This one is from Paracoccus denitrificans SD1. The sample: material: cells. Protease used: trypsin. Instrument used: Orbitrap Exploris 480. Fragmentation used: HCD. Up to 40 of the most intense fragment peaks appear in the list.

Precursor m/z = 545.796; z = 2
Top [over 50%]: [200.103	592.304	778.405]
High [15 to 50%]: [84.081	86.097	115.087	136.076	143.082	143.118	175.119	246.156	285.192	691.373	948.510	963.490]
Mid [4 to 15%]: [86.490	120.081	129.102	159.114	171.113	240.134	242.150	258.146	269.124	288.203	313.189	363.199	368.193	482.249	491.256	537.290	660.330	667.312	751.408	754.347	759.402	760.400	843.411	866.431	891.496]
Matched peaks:
* 86.097 = imm L/I
* 115.087 = a2
* 143.082 = b2
* 143.118 = int(GL-CO)
* 171.113 = int(GL)
* 175.119 = y1
* 200.103 = b3
* 240.134 = int(GLS-H2O)
* 242.150 = int(AGL)
* 258.146 = int(GLS)
* 285.192 = a4
* 313.189 = b4
* 363.199 = y3
* 491.256 = y4
* 592.304 = y5
* 691.373 = y6
* 760.400 = y7-H2O
* 778.405 = y7
* 891.496 = y8
* 948.510 = y9
Leading candidate: AAGLSVTQTSR
Conf.: 99%
Modifications: none
Cleavages seen: 8 of 10
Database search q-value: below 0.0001
Taxon: Paracoccus denitrificans
Observed mass: 1089.577 Da
Stretches of unproven order: T9-S10